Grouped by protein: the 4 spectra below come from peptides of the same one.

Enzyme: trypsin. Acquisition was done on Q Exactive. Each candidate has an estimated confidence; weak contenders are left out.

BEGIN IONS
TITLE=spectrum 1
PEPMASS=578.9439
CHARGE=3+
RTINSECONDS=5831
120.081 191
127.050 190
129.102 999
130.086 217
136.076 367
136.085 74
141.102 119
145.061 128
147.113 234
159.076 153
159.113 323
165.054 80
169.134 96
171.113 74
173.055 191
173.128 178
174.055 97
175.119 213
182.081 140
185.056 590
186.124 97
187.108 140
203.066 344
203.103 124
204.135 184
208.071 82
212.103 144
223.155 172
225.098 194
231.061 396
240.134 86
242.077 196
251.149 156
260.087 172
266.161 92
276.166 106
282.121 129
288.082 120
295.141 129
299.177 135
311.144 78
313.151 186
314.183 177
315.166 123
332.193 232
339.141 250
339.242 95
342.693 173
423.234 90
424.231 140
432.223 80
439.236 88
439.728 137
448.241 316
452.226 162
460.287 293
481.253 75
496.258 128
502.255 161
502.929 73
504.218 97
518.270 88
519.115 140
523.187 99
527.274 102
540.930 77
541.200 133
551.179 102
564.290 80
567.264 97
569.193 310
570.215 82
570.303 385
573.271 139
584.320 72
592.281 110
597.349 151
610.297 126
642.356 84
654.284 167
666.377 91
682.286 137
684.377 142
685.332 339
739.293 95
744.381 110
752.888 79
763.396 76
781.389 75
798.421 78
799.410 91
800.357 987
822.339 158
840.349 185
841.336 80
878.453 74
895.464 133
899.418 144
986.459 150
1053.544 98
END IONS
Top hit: DDGGSHIGTPNSHKQGK (99%)
Fragment ions: y_1-H2O = 129.10, b_2 = 231.06, a_2 = 203.07, y_8²⁺ = 448.24, b_6 = 569.19, y_4 = 460.29, internal NSH = 339.14, y_1 = 147.11, y_3 = 332.19, y_1-NH3 = 130.09, internal TPN = 313.15, b_9 = 840.35, y_2 = 204.14, y_3-H2O = 314.18, y_6²⁺ = 342.69, a_3 = 260.09, a_7 = 654.28, y_15³⁺ = 502.26, b_9-H2O = 822.34, y_5 = 597.35, y_6 = 684.38, y_2-NH3 = 187.11, prec-NH3³⁺ = 573.27, y_8-NH3²⁺ = 439.73, b_7 = 682.29, y_5²⁺ = 299.18, a_6 = 541.20, y_8 = 895.46, internal GSH = 282.12, internal TPN-H2O = 295.14, y_3-NH3 = 315.17, b_3 = 288.08, b_6-H2O = 551.18, y_10²⁺ = 527.27, y_10 = 1053.54, y_2-H2O = 186.12, b_8 = 739.29, y_8-H2O²⁺ = 439.24, y_10-H2O²⁺ = 518.27, internal PNSHK = 564.29, y_15²⁺ = 752.89, y_7 = 798.42, y_7-NH3 = 781.39, internal SHKQ = 481.25, y_8-NH3 = 878.45

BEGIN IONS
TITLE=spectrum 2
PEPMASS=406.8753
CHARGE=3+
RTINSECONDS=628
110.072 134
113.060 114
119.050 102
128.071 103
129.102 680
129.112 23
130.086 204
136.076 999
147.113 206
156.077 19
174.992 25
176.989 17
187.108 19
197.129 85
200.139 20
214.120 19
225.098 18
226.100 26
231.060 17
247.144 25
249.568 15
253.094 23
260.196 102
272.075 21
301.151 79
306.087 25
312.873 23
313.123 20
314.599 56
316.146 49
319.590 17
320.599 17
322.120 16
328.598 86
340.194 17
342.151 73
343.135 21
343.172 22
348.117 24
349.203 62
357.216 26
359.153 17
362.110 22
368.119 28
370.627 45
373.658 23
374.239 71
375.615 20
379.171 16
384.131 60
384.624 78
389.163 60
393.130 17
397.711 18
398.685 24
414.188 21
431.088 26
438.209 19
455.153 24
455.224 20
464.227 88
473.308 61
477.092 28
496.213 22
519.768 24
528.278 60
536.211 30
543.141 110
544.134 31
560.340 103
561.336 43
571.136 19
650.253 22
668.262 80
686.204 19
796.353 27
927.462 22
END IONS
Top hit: YKDDHSVNLK (99%)
Fragment ions: immonium Y = 136.08, y_1-H2O = 129.10, y_1 = 147.11, y_1-NH3 = 130.09, immonium H = 110.07, y_5 = 560.34, y_2 = 260.20, y_8²⁺ = 464.23, internal SVN = 301.15, y_3 = 374.24, y_6²⁺ = 349.20, y_4 = 473.31, y_9²⁺ = 528.28, internal DDH = 368.12, y_3-NH3 = 357.22, internal DDHS = 455.15, y_9-NH3²⁺ = 519.77, internal DH = 253.09, b_6²⁺ = 373.66, internal KDDH = 496.21, b_7-H2O²⁺ = 414.19, y_8-H2O²⁺ = 455.22, internal VN = 214.12, internal HSVN = 438.21, internal SV = 187.11, internal HS = 225.10, y_7-H2O²⁺ = 397.71, internal DD = 231.06, internal KDD = 359.15, y_6-H2O²⁺ = 340.19

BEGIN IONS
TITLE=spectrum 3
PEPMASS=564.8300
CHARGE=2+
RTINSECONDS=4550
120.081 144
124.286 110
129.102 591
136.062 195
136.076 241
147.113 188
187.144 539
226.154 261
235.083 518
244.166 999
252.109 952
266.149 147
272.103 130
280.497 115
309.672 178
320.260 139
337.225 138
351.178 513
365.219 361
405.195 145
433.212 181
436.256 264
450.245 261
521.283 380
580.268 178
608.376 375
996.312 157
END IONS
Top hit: NHVVAPPAVPK (99%)
Fragment ions: y_2 = 244.17, b_2 = 252.11, y_1-H2O = 129.10, b_2-NH3 = 235.08, b_3 = 351.18, b_5 = 521.28, y_6 = 608.38, internal VAPP = 365.22, b_4 = 450.25, y_2-H2O = 226.15, y_1 = 147.11, b_6²⁺ = 309.67, internal APP = 266.15

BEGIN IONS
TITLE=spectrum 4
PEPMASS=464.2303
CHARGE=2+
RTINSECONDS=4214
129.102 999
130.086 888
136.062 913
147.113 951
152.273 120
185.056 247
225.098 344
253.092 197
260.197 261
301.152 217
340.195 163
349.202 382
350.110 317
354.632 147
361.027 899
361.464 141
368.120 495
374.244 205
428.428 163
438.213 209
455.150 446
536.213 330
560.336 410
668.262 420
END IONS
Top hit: DDHSVNLK (99%)
Fragment ions: y_1-H2O = 129.10, y_1 = 147.11, y_1-NH3 = 130.09, b_3 = 368.12, b_4 = 455.15, b_6 = 668.26, y_5 = 560.34, y_6²⁺ = 349.20, internal HS = 225.10, b_5-H2O = 536.21, b_3-H2O = 350.11, y_2 = 260.20, internal SVN = 301.15, internal DH = 253.09, y_6-H2O²⁺ = 340.20

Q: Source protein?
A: GPI anchored protein, putative (AFUA_4G09600, Q4WPK6, Aspergillus fumigatus).

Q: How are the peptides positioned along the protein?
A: YKDDHSVNLK (62-71), DDHSVNLK (64-71), DDGGSHIGTPNSHKQGK (468-484), NHVVAPPAVPK (541-551).

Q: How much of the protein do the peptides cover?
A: 38 of 980 residues (4%).